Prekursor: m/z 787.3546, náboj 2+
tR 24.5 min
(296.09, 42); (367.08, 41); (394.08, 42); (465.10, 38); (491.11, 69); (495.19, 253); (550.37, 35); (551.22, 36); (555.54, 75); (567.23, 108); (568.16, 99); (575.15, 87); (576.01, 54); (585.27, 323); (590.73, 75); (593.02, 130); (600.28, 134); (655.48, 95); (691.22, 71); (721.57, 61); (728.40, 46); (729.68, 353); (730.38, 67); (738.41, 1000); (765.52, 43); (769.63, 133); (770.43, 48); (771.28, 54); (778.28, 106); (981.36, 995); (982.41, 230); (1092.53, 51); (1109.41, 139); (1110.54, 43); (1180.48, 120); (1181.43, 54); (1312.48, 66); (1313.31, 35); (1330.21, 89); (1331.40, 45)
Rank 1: S(ph)PEAQPVGQGGNQPK (very strong)
Mods: phosphorylation on S1; Mass error: +0.8 ppm; Explained intensity: 73%; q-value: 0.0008; Protein match: WD repeat-containing protein 62 (Wdr62, Q3U3T8); Position in protein: 1143-1157; Neutral mass: 1572.695 Da
Fragment ions: 600.28 [y6] | 981.36 [y10] | 491.11 [y10(2+)] | 1109.41 [y11] | 1180.48 [y12] | 590.73 [y12(2+)] | 655.48 [y13(2+)] | 394.08 [b3] | 465.10 [b4] | 593.02 [b5] | 1330.21 [b13] | 1092.53 [y11-17] | 296.09 [b3-98] | 367.08 [b4-98] | 495.19 [b5-98] | 575.15 [b5-18] | 691.22 [b7-98] | 771.28 [b7-18] | 1312.48 [b13-18] | 738.41 [precursor-98(2+)] | 778.28 [precursor-18(2+)] | 982.41 [y10+i] | 1110.54 [y11+i] | 1181.43 [y12+i] | 1331.40 [b13+i]

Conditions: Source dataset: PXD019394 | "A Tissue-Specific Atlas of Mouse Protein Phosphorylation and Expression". Sample species: Mus musculus. Experimental condition: run type: fraction series; material: testis; extract: phosphopeptides, SCX-IMAC enrichment; fraction: 4. Proteins were proteolysed with trypsin. MS/MS on LTQ Orbitrap, fragmentation by CID. The fragment scans are low resolution (about ±0.5 m/z).